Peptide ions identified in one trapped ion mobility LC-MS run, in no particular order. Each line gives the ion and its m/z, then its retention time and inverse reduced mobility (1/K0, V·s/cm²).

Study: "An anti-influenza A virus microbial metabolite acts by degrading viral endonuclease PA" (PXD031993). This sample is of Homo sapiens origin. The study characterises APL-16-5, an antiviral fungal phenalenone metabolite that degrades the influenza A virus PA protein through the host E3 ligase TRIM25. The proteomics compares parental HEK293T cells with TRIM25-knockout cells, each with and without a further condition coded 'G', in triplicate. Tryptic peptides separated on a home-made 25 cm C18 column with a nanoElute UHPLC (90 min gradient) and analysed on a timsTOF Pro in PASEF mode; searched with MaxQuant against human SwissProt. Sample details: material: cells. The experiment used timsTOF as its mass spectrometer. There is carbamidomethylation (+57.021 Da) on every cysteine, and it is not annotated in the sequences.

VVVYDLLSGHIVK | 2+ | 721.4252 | 61.7 min | 1.060
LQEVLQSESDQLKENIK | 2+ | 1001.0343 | 38.6 min | 1.204
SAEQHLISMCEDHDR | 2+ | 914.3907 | 19.3 min | 1.152
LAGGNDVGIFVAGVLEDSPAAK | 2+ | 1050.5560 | 81.7 min | 1.238
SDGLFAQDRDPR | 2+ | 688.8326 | 20.4 min | 1.010
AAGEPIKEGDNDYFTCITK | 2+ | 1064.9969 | 39.8 min | 1.226
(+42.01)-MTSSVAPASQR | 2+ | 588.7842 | 32.2 min | 0.942
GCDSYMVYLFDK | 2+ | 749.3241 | 67.1 min | 1.030
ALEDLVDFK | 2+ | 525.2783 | 57.3 min | 0.875
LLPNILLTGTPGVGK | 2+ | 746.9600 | 71.3 min | 1.036
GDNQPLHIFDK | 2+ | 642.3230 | 35.9 min | 0.952
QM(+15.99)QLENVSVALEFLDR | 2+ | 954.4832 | 79.6 min | 1.137
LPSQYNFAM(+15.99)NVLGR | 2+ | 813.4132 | 57.4 min | 1.081
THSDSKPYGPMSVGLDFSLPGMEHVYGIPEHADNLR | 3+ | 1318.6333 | 69.8 min | 1.228
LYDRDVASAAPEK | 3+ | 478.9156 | 14.5 min | 0.815
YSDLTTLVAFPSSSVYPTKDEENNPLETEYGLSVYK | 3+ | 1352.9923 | 80.1 min | 1.192
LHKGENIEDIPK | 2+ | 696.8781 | 13.2 min | 0.994
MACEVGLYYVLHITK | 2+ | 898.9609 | 69.6 min | 1.227
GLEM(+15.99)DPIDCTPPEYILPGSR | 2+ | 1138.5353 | 62.9 min | 1.237
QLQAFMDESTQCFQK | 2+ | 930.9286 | 47.7 min | 1.129
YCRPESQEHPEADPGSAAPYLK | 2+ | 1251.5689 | 24.2 min | 1.273
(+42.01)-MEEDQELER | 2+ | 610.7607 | 31.0 min | 0.931
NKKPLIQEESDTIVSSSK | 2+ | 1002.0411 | 22.5 min | 1.202
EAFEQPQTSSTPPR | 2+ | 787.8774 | 19.1 min | 1.021
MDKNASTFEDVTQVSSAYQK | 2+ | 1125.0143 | 38.9 min | 1.217
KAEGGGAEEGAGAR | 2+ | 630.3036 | 5.7 min | 0.917